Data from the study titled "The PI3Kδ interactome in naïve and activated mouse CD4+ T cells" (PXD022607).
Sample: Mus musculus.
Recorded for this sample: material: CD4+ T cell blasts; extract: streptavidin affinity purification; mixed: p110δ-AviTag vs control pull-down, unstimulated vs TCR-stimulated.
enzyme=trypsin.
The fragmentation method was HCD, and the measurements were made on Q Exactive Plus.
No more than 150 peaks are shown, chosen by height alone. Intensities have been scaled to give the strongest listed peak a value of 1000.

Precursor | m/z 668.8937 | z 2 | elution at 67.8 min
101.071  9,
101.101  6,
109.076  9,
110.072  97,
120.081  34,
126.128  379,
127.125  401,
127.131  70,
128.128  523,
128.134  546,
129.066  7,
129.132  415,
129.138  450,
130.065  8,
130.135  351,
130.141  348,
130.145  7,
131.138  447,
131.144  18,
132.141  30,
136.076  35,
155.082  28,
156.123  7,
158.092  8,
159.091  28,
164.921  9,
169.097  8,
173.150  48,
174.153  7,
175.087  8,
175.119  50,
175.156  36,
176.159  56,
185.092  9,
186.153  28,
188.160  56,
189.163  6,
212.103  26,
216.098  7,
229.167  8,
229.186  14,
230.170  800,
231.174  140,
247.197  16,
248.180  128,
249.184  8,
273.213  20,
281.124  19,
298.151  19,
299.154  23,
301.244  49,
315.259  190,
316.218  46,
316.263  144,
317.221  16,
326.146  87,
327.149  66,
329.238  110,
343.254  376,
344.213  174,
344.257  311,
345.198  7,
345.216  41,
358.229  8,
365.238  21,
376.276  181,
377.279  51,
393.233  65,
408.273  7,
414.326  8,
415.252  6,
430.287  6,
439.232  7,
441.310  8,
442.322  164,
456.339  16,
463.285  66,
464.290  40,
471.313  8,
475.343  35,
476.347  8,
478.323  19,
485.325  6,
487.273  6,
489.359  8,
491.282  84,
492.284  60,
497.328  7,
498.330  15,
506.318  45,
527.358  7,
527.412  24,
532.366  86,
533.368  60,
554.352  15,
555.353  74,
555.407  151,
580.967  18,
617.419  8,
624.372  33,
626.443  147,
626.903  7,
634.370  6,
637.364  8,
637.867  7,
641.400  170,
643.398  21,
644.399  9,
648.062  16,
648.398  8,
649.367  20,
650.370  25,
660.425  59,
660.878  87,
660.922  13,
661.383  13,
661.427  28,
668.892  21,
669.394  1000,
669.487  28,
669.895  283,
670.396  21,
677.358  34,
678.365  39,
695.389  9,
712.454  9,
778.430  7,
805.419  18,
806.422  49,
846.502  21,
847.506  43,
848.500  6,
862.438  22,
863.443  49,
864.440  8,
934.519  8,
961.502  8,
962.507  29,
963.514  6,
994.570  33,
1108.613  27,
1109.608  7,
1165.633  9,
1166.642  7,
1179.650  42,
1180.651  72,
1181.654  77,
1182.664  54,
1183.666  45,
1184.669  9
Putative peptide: (+229.16)-NFWQGVK(+229.16)
Certainty: high, 90%
PTMs: a TMT 6/10/11-plex tag on the N-terminus and a TMT 6/10/11-plex tag on K7 | Calculated monoisotopic mass: 1335.7705 Da | Precursor mass error: +1.8 ppm | Explained intensity: 53% | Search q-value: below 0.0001 | From protein: Gem-associated protein 5 (Gemin5, Q8BX17) | Residues: 420-426 | Taxon: Mus musculus | Order taken from the database: none
Annotation: tag ion = 230.17, reporter = 128.13, reporter = 128.13, reporter = 129.14, reporter = 131.14, reporter = 129.13, reporter = 127.13, reporter = 126.13, reporter = 130.14, reporter = 130.14, y1+ = 376.28, b1+ = 344.21, tag ion isotope = 231.17, y3+ = 532.37, b2+ = 491.28, reporter = 127.13, a2+ = 463.29, y3+ isotope = 533.37, y4+ = 660.43, y1+ isotope = 377.28, a1+ = 316.22, b1+ isotope = 345.22, a2+ isotope = 464.29, y2+ = 475.34, b3+ = 677.36, immonium F = 120.08, reporter isotope = 132.14, immonium W = 159.09, b5+ = 862.44, y5+ = 846.50, precursor++ = 668.89, y4-NH3+ = 643.40, a3+ = 649.37, b4+ = 805.42, reporter = 131.14, a1+ isotope = 317.22, immonium Q = 101.07, y4-NH3+ isotope = 644.40, b6+ = 961.50, y2+ isotope = 476.35, reporter = 130.15